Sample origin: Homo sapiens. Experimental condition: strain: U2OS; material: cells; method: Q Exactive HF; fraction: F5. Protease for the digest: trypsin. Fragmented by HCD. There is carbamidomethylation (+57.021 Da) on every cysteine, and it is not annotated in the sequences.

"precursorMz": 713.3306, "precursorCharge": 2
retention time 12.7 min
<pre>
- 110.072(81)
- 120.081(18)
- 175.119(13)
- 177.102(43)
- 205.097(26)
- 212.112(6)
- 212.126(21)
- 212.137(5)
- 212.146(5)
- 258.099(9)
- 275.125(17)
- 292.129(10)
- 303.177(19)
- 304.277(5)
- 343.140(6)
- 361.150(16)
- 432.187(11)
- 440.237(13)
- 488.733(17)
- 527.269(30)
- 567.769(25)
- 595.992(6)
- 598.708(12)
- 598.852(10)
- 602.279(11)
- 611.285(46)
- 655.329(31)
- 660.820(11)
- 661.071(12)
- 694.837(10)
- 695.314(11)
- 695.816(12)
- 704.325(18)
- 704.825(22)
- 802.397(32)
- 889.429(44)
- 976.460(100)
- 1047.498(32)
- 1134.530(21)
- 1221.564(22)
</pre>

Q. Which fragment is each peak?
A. 976.460: y8, 110.072: imm. H, 611.285: y11^2, 889.429: y7, 177.102: a2, 802.397: y6, 1047.498: y9, 655.329: y5, 527.269: y4, 205.097: b2, 567.769: y10^2, 704.825: prec-18^2 M+1, 1221.564: y11, 1134.530: y10, 303.177: y2, 120.081: imm. F, 704.325: prec-18^2, 488.733: y8^2, 361.150: b4-18, 440.237: y3, 175.119: y1, 432.187: b5-18, 602.279: y11-18^2, 292.129: b3

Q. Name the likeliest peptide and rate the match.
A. GFSSASSFQSHQR [high]

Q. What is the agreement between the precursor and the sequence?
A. Error +2.4 ppm vs. calculated m/z 713.3289.

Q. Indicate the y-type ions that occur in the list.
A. y1, y2, y3, y4, y5, y6, y7, y8, y9, y10 and y11.